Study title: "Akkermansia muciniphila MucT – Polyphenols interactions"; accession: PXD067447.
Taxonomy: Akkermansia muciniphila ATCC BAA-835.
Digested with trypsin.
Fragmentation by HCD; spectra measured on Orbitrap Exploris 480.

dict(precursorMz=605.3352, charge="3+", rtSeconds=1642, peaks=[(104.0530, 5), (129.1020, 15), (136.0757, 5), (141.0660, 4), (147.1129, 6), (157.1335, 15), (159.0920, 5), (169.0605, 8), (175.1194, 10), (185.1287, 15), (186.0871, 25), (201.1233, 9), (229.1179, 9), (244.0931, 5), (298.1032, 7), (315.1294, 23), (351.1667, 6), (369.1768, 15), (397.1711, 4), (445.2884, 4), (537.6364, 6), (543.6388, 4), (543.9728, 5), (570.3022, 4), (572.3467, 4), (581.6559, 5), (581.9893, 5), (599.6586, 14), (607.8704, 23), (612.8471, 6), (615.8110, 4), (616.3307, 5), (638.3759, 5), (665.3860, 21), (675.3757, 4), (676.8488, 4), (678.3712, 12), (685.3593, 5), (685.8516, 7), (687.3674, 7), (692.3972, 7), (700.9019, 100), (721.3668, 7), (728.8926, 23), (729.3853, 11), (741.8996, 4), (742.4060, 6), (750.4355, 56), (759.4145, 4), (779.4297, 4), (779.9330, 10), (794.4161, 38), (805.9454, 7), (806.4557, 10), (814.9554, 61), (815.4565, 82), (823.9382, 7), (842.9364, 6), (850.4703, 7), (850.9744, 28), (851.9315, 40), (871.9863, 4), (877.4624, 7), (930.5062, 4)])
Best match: ANEVADAIRKATEAAKR (very high, 99%)
Calculated mass: 1812.9806 Da; Mass error: +1.7 ppm; Intensity explained: 65%; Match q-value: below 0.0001; Organism: Akkermansia muciniphila; Order taken from the database: I8-A11, T12-E13, A14-K16
Interpreted peaks: 157.13 [int AI-CO], 169.06 [b2-NH3], 175.12 [y1], 185.13 [int AI], 186.09 [b2], 201.12 [int EV-CO], 229.12 [int EV], 244.09 [int NE], 298.10 [b3-NH3], 315.13 [b3], 397.17 [b4-NH3], 445.29 [y4], 543.64 [y15³⁺], 543.97 [y15³⁺ 13C], 570.30 [b11²⁺], 572.35 [y10²⁺], 581.66 [y16³⁺], 581.99 [y16³⁺ 13C], 599.66 [precursor-NH3³⁺], 607.87 [y11²⁺], 665.39 [y12²⁺], 675.38 [y6], 676.85 [b13-NH3²⁺], 685.36 [b13²⁺], 692.40 [y13-NH3²⁺], 700.90 [y13²⁺], 729.39 [y7-NH3], 750.44 [y14²⁺], 805.95 [y15-H2O²⁺], 806.46 [y15-NH3²⁺], 814.96 [y15²⁺], 815.46 [y15²⁺ 13C], 871.99 [y16²⁺]